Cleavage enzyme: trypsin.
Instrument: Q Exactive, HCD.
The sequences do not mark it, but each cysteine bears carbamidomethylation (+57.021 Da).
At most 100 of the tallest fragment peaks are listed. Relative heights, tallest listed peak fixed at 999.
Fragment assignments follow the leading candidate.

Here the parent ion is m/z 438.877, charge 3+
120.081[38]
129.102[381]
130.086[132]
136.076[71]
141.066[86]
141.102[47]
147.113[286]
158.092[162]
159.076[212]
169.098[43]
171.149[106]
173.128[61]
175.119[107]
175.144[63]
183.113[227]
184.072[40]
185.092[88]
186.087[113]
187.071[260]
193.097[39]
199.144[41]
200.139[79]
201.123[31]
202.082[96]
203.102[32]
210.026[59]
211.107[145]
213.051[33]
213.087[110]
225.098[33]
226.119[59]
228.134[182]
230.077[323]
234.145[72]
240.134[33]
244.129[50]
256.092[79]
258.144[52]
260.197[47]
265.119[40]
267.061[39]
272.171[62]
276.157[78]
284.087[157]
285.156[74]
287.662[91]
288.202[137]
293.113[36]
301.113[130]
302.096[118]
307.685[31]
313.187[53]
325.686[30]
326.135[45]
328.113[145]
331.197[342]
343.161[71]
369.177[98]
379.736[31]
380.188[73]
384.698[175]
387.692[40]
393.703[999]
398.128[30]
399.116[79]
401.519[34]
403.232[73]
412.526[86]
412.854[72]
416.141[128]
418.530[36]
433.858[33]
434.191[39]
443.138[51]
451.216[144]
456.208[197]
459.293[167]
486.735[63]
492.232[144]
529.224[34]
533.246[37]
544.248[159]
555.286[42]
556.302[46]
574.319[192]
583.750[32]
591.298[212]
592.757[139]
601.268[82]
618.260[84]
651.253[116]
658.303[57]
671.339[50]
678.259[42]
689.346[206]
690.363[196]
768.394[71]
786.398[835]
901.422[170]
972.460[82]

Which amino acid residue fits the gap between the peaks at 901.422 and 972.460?
With a residue mass of 71.037, alanine (A) matches the gap of 71.038.

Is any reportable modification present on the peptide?
Modifications to report: none.

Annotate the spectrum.
y1-H2O (129.102); y1-NH3 (130.086); y1 (147.113); int(DA-CO) (159.076); int(PS) (185.092); int(DA) (187.071); a2 (200.139); int(ND-CO) (202.082); b2-NH3 (211.107); int(DP) (213.087); b2 (228.134); int(ND) (230.077); y2 (234.145); int(DK) (244.129); y5++ (287.662); int(NDA) (301.113); int(DAD) (302.096); y3-H2O (313.187); b3-NH3 (326.135); int(DPD) (328.113); y3 (331.197); b3 (343.161); y7-H2O++ (384.698); y7++ (393.703); int(NDAD) (416.141); int(DPDD) (443.138); y8++ (451.216); int(PDDK) (456.208); y4 (459.293); y9++ (486.735); b5 (529.224); y10++ (544.248); y5 (574.319); y11-NH3++ (592.757); y11++ (601.268); y6-H2O (671.339); y6 (689.346); y7-H2O (768.394); y7 (786.398); y8 (901.422); y9 (972.460)

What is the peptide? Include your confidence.
LNDADPDDKPSK [99%]
Probable co-eluting peptide: NAVVSEEK, 2+, precursor 438.23. Ions: b2 (186.087); y2 (276.157); b3 (285.156); y4 (492.232); y5 (591.298); y6 (690.363)